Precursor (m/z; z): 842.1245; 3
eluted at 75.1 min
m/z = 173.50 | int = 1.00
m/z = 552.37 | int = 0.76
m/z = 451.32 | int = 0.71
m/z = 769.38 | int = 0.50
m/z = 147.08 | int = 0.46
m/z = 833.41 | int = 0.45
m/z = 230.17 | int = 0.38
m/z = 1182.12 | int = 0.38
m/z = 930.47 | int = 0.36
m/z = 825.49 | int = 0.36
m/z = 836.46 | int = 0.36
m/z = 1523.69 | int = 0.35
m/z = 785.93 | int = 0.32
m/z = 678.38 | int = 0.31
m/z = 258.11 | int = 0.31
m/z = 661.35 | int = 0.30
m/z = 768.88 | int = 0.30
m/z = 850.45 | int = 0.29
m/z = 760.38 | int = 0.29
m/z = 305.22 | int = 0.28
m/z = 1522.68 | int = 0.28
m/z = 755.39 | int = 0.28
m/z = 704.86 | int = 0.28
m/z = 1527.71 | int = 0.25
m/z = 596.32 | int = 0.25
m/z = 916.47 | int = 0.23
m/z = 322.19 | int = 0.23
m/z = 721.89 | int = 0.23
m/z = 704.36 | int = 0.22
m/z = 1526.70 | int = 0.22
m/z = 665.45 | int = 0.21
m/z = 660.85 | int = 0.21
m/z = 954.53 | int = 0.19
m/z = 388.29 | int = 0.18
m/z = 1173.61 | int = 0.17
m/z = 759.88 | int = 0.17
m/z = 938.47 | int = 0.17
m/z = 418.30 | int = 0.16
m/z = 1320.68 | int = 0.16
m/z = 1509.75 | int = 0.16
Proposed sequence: [TMTpro]-LK[TMTpro]SEC[Carbamidomethyl]ESQEC[Carbamidomethyl]ITK[TMTpro] (prob. 99%)
Modifications: a TMTpro tag on the N-terminus, a TMTpro tag on K2, carbamidomethylation on C5, carbamidomethylation on C10 and a TMTpro tag on K13
Precursor error: +0.9 ppm
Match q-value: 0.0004
From protein: LanC-like protein 2 (Lancl2, Q9JJK2)
Residues: 165-177
Protein's organism: Mus musculus
Labelled peaks:
mz,ion
451.32,y1
552.37,y2
665.45,y3
825.49,y4
954.53,y5
418.30,b1
678.38,b6++
721.89,b7++
785.93,b8++
850.45,b9++
930.47,b10++
836.46,precursor-NH3+++
305.22,intact tag

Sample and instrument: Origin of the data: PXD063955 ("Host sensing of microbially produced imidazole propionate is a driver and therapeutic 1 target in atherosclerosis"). Sample species: Mus musculus. The digestion used trypsin. Instrument: Orbitrap Fusion; fragmentation: HCD.